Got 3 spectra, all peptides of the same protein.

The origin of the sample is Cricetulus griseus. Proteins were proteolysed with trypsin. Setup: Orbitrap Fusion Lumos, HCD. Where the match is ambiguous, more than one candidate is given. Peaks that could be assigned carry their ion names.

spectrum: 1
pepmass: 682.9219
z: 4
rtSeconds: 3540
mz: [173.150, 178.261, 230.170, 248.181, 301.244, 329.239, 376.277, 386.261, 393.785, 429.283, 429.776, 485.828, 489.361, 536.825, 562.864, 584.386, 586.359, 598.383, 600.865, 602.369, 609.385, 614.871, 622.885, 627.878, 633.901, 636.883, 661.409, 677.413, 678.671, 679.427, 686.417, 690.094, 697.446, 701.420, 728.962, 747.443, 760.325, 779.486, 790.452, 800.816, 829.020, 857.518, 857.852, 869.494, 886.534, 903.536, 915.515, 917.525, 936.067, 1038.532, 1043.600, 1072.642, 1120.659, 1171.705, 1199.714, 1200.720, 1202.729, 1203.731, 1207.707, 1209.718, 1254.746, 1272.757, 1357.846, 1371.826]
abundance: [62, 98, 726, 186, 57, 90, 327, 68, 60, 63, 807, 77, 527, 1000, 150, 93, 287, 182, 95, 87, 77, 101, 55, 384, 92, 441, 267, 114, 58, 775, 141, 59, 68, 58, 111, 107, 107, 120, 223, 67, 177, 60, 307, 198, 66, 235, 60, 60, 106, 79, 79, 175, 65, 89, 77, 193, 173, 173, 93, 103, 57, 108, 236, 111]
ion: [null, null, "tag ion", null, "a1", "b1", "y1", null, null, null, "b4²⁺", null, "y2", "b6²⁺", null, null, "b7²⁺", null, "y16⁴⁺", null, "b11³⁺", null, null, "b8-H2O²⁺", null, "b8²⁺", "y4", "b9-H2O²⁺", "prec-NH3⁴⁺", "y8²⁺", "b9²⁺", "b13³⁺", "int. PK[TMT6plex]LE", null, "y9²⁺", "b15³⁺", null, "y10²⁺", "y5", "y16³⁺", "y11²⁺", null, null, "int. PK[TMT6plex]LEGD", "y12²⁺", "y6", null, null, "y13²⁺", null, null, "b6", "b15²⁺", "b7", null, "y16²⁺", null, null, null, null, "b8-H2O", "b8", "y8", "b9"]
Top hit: [TMT6plex]-VK[TMT6plex]GDVDVTVPK[TMT6plex]LEGDLK[TMT6plex]
Chance of being right: 0.99
Close rivals: none

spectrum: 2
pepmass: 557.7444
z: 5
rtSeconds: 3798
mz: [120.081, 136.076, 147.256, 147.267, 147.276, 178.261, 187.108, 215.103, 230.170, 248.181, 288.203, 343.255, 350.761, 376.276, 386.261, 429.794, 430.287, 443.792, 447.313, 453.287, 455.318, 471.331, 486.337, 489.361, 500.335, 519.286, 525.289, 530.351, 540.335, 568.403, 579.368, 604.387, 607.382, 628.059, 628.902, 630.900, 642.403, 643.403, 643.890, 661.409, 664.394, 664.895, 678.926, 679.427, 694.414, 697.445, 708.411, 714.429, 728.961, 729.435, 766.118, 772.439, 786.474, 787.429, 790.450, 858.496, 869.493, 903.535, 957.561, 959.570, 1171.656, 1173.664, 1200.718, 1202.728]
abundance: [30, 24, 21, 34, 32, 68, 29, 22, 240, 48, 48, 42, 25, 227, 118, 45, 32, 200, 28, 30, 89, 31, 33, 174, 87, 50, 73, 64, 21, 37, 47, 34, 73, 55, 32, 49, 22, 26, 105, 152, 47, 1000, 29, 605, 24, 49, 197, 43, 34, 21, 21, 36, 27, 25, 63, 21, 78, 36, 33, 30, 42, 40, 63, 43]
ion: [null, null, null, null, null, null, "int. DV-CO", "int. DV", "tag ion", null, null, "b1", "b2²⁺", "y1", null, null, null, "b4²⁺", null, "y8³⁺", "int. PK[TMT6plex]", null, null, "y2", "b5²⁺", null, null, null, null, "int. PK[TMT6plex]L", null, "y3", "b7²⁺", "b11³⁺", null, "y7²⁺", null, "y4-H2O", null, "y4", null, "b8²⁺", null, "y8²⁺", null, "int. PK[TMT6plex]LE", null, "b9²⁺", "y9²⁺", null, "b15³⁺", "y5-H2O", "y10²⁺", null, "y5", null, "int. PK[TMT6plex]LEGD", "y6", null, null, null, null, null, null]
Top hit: [TMT6plex]-IK[TMT6plex]GEIDVDVPK[TMT6plex]LEGDLK[TMT6plex]
Chance of being right: 0.99
Close rivals: none

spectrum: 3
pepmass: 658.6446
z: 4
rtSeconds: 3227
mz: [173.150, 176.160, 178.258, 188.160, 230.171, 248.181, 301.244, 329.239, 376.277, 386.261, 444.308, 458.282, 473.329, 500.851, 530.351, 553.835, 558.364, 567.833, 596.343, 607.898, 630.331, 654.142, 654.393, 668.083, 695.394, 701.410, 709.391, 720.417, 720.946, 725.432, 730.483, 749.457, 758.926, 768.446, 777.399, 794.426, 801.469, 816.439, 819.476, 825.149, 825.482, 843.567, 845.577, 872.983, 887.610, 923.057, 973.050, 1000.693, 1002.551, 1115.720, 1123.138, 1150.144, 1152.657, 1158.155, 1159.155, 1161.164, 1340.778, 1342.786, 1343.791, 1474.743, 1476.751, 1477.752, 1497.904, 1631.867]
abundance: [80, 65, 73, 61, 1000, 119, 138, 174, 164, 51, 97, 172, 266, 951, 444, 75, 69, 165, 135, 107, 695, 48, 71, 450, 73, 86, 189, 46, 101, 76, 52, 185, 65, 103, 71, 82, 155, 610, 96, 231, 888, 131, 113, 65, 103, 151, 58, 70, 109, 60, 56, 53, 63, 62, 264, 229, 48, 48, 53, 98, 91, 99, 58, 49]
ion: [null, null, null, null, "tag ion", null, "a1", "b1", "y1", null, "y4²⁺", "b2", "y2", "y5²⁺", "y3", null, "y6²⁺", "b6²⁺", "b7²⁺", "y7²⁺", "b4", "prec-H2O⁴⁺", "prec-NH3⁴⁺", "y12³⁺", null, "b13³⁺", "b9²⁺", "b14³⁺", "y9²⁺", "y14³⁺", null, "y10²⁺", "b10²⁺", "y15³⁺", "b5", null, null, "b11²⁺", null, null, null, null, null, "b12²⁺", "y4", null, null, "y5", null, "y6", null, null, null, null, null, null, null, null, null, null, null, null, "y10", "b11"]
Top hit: [TMT6plex]-VEGDFK[TMT6plex]GPEVDIK[TMT6plex]GPK[TMT6plex]
Chance of being right: 0.99
Close rivals: none

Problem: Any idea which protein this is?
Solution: Neuroblast differentiation-associated protein AHNAK isoform X20 (Ahnak, A0A9J7GVT0).